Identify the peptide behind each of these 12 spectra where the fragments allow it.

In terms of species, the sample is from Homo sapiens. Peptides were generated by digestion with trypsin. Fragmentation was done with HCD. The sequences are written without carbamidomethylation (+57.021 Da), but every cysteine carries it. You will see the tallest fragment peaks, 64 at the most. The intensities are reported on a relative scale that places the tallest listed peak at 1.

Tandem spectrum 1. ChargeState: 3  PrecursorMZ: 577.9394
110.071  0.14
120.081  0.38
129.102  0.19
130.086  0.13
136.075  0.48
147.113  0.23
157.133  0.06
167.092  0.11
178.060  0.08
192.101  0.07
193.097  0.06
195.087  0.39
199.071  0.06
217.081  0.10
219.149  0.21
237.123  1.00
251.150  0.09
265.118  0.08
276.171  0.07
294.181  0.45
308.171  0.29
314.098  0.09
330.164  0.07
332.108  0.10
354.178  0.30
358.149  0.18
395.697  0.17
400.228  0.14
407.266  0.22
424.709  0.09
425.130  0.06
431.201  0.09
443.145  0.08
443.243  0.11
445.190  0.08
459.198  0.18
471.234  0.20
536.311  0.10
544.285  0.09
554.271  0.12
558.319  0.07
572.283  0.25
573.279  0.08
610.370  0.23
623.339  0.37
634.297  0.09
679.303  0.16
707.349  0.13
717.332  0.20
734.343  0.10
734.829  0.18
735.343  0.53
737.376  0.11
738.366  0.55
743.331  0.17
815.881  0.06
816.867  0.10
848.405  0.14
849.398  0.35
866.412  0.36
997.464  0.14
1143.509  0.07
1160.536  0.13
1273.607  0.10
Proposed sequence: TYGHLYMQN[+0.9840]SELFK - 0.98
Calculated mass: 1730.7974 Da | Explained intensity: 79% | Source protein: Glypican-4 (GPC4, O75487) | Position in protein: 127-140 | Organism: Homo sapiens
Assignments: 110.071 = imm H, 120.081 = imm F, 129.102 = y1-H2O, 130.086 = y1-NH3, 136.075 = imm Y, 147.113 = y1, 167.092 = int(GH-CO), 195.087 = int(GH), 199.071 = int(SE-H2O), 217.081 = int(SE), 237.123 = a2, 251.150 = int(HL), 265.118 = b2, 276.171 = y2-H2O, 294.181 = y2, 308.171 = int(GHL), 314.098 = int(N[+0.9840]SE-H2O), 330.164 = int(SEL), 332.108 = int(N[+0.9840]SE), 358.149 = int(YGH), 407.266 = y3, 424.709 = y7-H2O++, 431.201 = a4, 445.190 = int(N[+0.9840]SEL), 459.198 = b4, 471.234 = int(YGHL), 536.311 = y4, 544.285 = a5, 554.271 = b5-H2O, 572.283 = b5, 623.339 = y5, 707.349 = a6, 717.332 = b6-H2O, 734.343 = y12++, 735.343 = b6, 738.366 = y6, 815.881 = y13++, 848.405 = y7-H2O, 849.398 = y7-NH3, 866.412 = y7, 997.464 = y8, 1143.509 = y9-NH3, 1160.536 = y9, 1273.607 = y10

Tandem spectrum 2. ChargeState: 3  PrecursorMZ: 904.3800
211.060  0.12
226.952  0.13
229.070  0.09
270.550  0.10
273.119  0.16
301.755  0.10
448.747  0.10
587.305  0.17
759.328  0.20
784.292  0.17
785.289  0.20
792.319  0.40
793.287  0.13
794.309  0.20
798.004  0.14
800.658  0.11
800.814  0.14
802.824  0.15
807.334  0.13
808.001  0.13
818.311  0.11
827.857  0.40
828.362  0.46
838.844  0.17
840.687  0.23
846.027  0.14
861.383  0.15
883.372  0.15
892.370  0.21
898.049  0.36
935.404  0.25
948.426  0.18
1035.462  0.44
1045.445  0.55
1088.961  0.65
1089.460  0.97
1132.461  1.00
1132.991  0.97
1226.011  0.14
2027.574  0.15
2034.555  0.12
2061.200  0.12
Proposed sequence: SSSGQSSGYSQHGSGSGHSSGYGQHGSR via the M+1 peak - 0.90
Calculated mass: 2709.1148 Da | Explained intensity: 45% | Source protein: Hornerin (HRNR, Q86YZ3) | Position in protein: 236-263 | Organism: Homo sapiens
Assignments: 273.119 = int(SGQ), 759.328 = y16++, 827.857 = y17++, 828.362 = y17++ isotope, 846.027 = y26+++, 883.372 = y18-NH3++, 898.049 = precursor-H2O+++, 935.404 = y19++, 948.426 = y9, 1035.462 = y10, 1045.445 = y21++, 1088.961 = y22++, 1089.460 = y22++ isotope

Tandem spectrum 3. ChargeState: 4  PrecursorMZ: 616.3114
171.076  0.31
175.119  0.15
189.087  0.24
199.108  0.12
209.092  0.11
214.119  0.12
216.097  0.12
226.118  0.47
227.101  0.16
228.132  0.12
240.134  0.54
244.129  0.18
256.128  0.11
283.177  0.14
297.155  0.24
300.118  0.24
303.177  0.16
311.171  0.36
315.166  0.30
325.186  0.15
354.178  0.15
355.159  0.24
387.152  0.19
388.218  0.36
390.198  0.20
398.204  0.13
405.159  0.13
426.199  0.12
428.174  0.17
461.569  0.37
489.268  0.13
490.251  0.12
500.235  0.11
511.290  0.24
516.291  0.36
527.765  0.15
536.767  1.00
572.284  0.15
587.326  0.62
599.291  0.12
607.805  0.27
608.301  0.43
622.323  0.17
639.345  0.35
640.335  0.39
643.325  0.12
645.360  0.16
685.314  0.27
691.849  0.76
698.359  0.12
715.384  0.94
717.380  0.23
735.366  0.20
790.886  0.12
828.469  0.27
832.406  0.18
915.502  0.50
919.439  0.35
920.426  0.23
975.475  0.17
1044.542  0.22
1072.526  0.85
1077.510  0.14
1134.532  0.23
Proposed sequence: DKAPVQPQQSPAAAPGGTDEKPSGK via the M+1 peak - 0.45 / DKAPVQPQQ[+0.9840]SPAAAPGGTDEKPSGK - 0.20 / DKAPVQPQ[+0.9840]QSPAAAPGGTDEKPSGK - 0.15 / DKAPVQ[+0.9840]PQQSPAAAPGGTDEKPSGK - 0.10
Source protein: 26S proteasome non-ATPase regulatory subunit 2 (PSMD2, Q13200) | Position in protein: 7-31 | Organism: Homo sapiens
Assignments for the leading candidate: 214.119 = int(AAA), 216.097 = int(QS), 226.118 = b2-H2O, 227.101 = b2-NH3, 228.132 = int(VQ), 240.134 = int(PAA), 244.129 = b2, 256.128 = int(SPA), 297.155 = b3-H2O, 311.171 = b6-H2O++, 315.166 = b3, 325.186 = int(PVQ), 354.178 = int(QPQ), 388.218 = y4, 428.174 = int(PGGTD), 461.569 = y15+++, 511.290 = b5, 527.765 = y11-H2O++, 536.767 = y11++, 572.284 = y12++, 599.291 = y13-NH3++, 607.805 = y13++, 608.301 = y19+++, 622.323 = b6-NH3, 639.345 = b6, 643.325 = y14++, 645.360 = y6, 691.849 = y15++, 735.366 = y16++, 790.886 = y17-NH3++, 975.475 = y10, 1072.526 = y11

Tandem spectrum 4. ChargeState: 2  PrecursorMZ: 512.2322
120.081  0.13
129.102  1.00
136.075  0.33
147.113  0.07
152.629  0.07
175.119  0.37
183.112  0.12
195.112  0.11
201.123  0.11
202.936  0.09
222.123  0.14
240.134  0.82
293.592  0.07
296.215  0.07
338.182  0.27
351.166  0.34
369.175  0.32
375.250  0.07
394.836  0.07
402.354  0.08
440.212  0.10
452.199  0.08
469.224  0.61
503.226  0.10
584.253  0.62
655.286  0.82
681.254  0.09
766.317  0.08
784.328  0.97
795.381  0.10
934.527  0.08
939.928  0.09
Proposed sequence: [-17.0265]-QKEADMYR - 0.99
Calculated mass: 1022.4491 Da | Explained intensity: 71% | Source protein: Serine/threonine-protein kinase RIO1 (RIOK1, Q9BRS2) | Position in protein: 141-148 | Organism: Homo sapiens
Assignments: 136.075 = imm Y, 175.119 = y1, 222.123 = b2-H2O, 240.134 = b2, 338.182 = y2, 351.166 = b3-H2O, 369.175 = b3, 440.212 = b4, 452.199 = y3-NH3, 469.224 = y3, 503.226 = precursor-H2O++, 584.253 = y4, 655.286 = y5, 766.317 = y6-H2O, 784.328 = y6

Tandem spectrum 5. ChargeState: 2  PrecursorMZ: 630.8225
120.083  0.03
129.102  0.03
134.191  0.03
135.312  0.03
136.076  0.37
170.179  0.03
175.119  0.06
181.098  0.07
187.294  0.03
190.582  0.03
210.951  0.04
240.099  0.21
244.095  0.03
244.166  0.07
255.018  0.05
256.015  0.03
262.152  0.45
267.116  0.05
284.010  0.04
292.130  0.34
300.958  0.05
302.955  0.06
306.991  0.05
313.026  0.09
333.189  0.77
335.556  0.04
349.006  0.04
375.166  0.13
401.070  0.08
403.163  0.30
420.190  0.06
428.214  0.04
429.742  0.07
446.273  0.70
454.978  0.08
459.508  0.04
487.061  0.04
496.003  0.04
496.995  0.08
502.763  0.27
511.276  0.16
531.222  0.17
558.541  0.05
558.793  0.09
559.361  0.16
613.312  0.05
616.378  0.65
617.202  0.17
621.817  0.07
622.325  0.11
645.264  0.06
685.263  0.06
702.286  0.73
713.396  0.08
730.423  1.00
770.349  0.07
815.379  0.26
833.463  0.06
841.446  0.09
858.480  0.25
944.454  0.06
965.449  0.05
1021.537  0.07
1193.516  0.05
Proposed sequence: [-17.0265]-QQYQNGLLASR - 0.99
Calculated mass: 1259.6258 Da | Explained intensity: 75% | Source protein: Metal transporter CNNM4 (CNNM4, Q6P4Q7) | Position in protein: 714-724 | Organism: Homo sapiens
Assignments: 136.076 = imm Y, 175.119 = y1, 240.099 = b2, 262.152 = y2, 292.130 = int(QY), 333.189 = y3, 375.166 = a3, 403.163 = b3, 420.190 = int(QYQ), 429.742 = y8++, 446.273 = y4, 502.763 = y9-NH3++, 511.276 = y9++, 531.222 = b4, 559.361 = y5, 616.378 = y6, 621.817 = precursor-H2O++, 645.264 = b5, 685.263 = b6-NH3, 702.286 = b6, 713.396 = y7-NH3, 730.423 = y7, 858.480 = y8, 1021.537 = y9

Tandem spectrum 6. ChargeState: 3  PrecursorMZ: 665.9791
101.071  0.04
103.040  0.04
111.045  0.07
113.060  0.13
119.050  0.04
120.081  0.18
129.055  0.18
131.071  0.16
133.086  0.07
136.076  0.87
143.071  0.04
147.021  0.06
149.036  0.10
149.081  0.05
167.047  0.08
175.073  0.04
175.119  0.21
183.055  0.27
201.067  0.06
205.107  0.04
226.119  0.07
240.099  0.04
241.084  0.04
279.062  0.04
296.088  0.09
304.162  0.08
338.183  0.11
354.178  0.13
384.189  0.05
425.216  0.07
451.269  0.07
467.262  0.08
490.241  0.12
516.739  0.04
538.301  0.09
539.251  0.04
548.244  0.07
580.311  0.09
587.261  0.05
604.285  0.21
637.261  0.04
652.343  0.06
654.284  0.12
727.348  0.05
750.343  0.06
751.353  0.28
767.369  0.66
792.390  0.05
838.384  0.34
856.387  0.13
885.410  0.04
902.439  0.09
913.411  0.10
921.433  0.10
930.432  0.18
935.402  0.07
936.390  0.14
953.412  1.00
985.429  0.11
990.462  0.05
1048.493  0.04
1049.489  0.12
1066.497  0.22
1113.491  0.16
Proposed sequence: LPQQANDYLN[+0.9840]SFNWER - 0.99
Calculated mass: 1994.9123 Da | Explained intensity: 66% | Source protein: Apolipoprotein B-100 (APOB, P04114) | Position in protein: 2118-2133 | Organism: Homo sapiens
Assignments: 101.071 = imm Q, 120.081 = imm F, 136.076 = imm Y, 175.119 = y1, 226.119 = int(PQ), 304.162 = y2, 354.178 = int(PQQ), 425.216 = int(PQQA), 467.262 = b4, 490.241 = y3, 538.301 = b5, 587.261 = y4-NH3, 604.285 = y4, 652.343 = b6, 654.284 = int(PQQAND), 750.343 = b7-NH3, 751.353 = y5, 767.369 = b7, 838.384 = y6, 902.439 = a8, 913.411 = b8-NH3, 930.432 = b8, 935.402 = y7-H2O, 936.390 = y7-NH3, 953.412 = y7, 1048.493 = y8-H2O, 1066.497 = y8

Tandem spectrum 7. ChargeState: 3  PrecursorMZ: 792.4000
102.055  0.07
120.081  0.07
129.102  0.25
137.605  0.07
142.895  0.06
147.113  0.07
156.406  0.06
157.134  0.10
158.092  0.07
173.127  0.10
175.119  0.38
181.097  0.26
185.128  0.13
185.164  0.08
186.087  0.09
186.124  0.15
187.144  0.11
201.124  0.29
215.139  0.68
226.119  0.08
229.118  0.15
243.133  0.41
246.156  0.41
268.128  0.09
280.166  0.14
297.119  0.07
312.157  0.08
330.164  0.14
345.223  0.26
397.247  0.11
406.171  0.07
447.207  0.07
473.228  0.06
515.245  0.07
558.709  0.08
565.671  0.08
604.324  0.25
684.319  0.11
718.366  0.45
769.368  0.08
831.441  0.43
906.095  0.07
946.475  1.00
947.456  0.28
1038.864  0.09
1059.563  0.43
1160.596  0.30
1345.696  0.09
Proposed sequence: IESSSPTVVEGQTLDLNCVVAR via the M+1 peak - 0.85
Calculated mass: 2373.1846 Da | Explained intensity: 68% | Source protein: Basement membrane-specific heparan sulfate proteoglycan core protein (HSPG2, P98160) | Position in protein: 2634-2655 | Organism: Homo sapiens
Assignments: 102.055 = imm E, 158.092 = y1-NH3, 173.127 = int(TV-CO), 175.119 = y1, 186.087 = int(GQ), 201.124 = int(TV), 215.139 = a2, 229.118 = int(VE), 243.133 = b2, 246.156 = y2, 312.157 = b3-H2O, 330.164 = b3, 345.223 = y3, 604.324 = y5, 684.319 = b7-H2O, 718.366 = y6, 831.441 = y7, 946.475 = y8, 1059.563 = y9, 1160.596 = y10, 1345.696 = y12

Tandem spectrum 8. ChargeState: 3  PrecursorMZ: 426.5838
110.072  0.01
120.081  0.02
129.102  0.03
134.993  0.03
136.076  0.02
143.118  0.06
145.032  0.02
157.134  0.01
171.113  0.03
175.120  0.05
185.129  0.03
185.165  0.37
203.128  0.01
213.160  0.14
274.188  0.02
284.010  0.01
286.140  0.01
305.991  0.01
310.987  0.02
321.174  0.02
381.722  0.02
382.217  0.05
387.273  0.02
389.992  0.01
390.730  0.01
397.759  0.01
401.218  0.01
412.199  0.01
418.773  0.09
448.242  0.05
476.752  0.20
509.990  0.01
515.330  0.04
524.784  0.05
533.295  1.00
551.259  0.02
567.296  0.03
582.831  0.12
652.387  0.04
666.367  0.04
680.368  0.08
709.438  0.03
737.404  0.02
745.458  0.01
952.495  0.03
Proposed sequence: LVLGDQHQLVR - 0.99
Calculated mass: 1276.7252 Da | Explained intensity: 79% | Source protein: Cation channel sperm-associated protein 2 (CATSPER2, Q96P56) | Position in protein: 56-66 | Organism: Homo sapiens
Assignments: 110.072 = imm H, 143.118 = int(LG-CO), 171.113 = int(LG), 175.120 = y1, 185.165 = a2, 213.160 = b2, 274.188 = y2, 286.140 = int(LGD), 382.217 = y6-NH3++, 387.273 = y3, 390.730 = y6++, 448.242 = y7++, 476.752 = y8++, 515.330 = y4, 524.784 = y9-NH3++, 533.295 = y9++, 582.831 = y10++, 652.387 = y5, 952.495 = y8

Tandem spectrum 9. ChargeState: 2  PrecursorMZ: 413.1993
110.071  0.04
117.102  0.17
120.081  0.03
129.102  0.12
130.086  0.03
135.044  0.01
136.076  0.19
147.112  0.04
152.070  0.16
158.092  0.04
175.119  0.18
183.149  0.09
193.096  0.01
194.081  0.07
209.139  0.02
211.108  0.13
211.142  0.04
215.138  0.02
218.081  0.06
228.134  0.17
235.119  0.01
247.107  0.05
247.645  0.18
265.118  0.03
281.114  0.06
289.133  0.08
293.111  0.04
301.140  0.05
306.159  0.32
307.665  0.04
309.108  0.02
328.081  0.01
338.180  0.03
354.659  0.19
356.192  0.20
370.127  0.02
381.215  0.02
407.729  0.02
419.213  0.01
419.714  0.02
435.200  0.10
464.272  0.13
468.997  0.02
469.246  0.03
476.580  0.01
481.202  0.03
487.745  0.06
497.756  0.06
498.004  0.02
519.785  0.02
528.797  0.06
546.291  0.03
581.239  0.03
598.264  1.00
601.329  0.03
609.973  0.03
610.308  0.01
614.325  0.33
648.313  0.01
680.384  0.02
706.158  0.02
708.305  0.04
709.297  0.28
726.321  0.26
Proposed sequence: VQYEMR - 0.99
Calculated mass: 824.3851 Da | Explained intensity: 55% | Source protein: Small ribosomal subunit protein uS10m (MRPS10, P82664) | Position in protein: 132-137 | Organism: Homo sapiens
Assignments: 136.076 = imm Y, 158.092 = y1-NH3, 175.119 = y1, 211.108 = b2-NH3, 228.134 = b2, 265.118 = int(YE-CO), 289.133 = y2-NH3, 293.111 = int(YE), 306.159 = y2, 354.659 = y5-H2O++, 435.200 = y3, 581.239 = y4-NH3, 598.264 = y4, 708.305 = y5-H2O, 709.297 = y5-NH3, 726.321 = y5

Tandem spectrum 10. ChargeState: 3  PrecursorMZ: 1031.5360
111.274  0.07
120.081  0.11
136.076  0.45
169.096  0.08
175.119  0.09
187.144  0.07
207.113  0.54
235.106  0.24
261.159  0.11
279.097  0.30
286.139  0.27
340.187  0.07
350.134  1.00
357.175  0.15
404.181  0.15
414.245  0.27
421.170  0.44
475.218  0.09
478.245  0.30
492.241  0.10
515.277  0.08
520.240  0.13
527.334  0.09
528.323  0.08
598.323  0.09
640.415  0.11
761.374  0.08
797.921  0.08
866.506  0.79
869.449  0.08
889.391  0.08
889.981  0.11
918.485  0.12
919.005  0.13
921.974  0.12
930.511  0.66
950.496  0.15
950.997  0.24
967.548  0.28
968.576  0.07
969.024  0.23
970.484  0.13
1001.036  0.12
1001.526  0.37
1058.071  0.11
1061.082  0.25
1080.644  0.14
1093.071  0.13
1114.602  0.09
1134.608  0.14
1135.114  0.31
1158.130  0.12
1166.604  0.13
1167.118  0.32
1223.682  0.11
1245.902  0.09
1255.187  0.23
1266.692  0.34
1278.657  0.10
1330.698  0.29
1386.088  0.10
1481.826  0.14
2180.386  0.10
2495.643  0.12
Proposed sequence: AYDAVQLFALTGPAESKGEITPELLGVM[+15.9949]R - 0.90
Calculated mass: 3091.5900 Da | Explained intensity: 71% | Source protein: Guanine nucleotide-binding protein G(z) subunit alpha (GNAZ, P19086) | Position in protein: 101-129 | Organism: Homo sapiens
Assignments: 120.081 = imm F, 136.076 = imm Y, 169.096 = int(PA), 175.119 = y1, 207.113 = a2, 235.106 = b2, 261.159 = int(LF), 279.097 = int(YD), 286.139 = int(DAV), 340.187 = int(PEL), 350.134 = b3, 414.245 = y4-CH4SO, 421.170 = b4, 478.245 = y4, 492.241 = a5, 520.240 = b5, 640.415 = y6-CH4SO, 761.374 = b7, 866.506 = y8-CH4SO, 889.981 = y17-CH4SO++, 921.974 = y17++, 930.511 = y8, 950.496 = y18++, 950.997 = y18++ isotope, 967.548 = y9-CH4SO, 969.024 = y19-CH4SO++, 1001.036 = y19++, 1061.082 = y21-CH4SO++, 1080.644 = y10-CH4SO, 1093.071 = y21++, 1134.608 = y22-CH4SO++, 1135.114 = y22-CH4SO++ isotope, 1166.604 = y22++, 1278.657 = y24-NH3++, 1330.698 = y12, 1481.826 = y14-CH4SO

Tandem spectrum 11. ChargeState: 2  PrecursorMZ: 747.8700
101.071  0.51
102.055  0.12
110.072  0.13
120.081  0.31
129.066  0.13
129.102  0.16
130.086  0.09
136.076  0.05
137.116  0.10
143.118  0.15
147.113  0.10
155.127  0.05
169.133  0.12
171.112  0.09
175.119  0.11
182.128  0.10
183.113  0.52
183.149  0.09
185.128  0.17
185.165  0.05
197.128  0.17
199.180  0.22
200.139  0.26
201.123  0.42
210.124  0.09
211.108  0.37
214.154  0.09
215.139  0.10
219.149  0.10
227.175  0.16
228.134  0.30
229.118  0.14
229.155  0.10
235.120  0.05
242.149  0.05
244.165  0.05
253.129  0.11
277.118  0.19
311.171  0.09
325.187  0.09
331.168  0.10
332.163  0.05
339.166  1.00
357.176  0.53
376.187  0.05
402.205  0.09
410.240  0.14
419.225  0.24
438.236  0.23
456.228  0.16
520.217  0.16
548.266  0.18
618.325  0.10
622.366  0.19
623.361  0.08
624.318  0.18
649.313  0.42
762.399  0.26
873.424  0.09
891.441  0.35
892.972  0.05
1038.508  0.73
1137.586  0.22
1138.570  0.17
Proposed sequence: EVQVFEITENSAK via the M+1 peak - 0.90
Calculated mass: 1492.7409 Da | Explained intensity: 64% | Source protein: Collagen alpha-3(VI) chain (COL6A3, P12111) | Position in protein: 2994-3006 | Organism: Homo sapiens
Assignments: 101.071 = imm Q, 102.055 = a1, 120.081 = imm F, 129.102 = y1-H2O, 130.086 = y1-NH3, 147.113 = y1, 197.128 = int(IT-H2O), 200.139 = y2-H2O, 201.123 = a2, 211.108 = b2-H2O, 215.139 = int(IT), 228.134 = int(VQ), 229.118 = b2, 277.118 = int(FE), 339.166 = b3-H2O, 357.176 = b3, 376.187 = int(VFE), 419.225 = y4, 438.236 = b4-H2O, 548.266 = y5, 624.318 = y11-H2O++, 649.313 = y6, 762.399 = y7, 873.424 = y8-H2O, 891.441 = y8, 1038.508 = y9, 1137.586 = y10

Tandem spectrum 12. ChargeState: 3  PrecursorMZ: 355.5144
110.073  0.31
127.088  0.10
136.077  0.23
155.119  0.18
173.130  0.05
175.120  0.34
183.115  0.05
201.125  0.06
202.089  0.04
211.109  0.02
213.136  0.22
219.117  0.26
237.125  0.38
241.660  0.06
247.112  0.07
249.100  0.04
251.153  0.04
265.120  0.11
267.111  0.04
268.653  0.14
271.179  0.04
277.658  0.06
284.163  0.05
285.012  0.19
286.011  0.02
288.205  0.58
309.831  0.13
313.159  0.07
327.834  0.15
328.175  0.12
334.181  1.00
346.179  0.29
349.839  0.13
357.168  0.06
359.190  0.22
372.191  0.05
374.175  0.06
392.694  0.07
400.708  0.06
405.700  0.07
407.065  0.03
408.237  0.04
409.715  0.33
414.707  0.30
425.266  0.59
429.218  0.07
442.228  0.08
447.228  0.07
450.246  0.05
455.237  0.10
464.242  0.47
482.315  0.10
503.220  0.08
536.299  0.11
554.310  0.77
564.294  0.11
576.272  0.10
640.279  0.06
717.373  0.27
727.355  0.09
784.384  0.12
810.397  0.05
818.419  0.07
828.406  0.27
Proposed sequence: M[+15.9949]VTYEHLR - 0.99
Calculated mass: 1063.5121 Da | Explained intensity: 66% | Source protein: Mitochondrial uncoupling protein 4 (SLC25A27, O95847) | Position in protein: 106-113 | Organism: Homo sapiens
Assignments: 110.073 = imm H, 136.077 = imm Y, 173.130 = int(VT-CO), 175.120 = y1, 183.115 = b2-CH4SO, 201.125 = int(VT), 213.136 = y3++, 219.117 = a2, 237.125 = int(TY-CO), 247.112 = b2, 249.100 = int(EH-H2O), 251.153 = int(HL), 265.120 = int(TY), 267.111 = int(EH), 268.653 = y4-H2O++, 271.179 = y2-NH3, 277.658 = y4++, 284.163 = b3-CH4SO, 288.205 = y2, 334.181 = precursor-CH4SO+++, 349.839 = precursor-NH3+++, 359.190 = y5++, 400.708 = y6-H2O++, 408.237 = y3-NH3, 409.715 = y6++, 425.266 = y3, 447.228 = b4-CH4SO, 450.246 = y7-H2O++, 536.299 = y4-H2O, 554.310 = y4, 576.272 = b5-CH4SO, 717.373 = y5, 818.419 = y6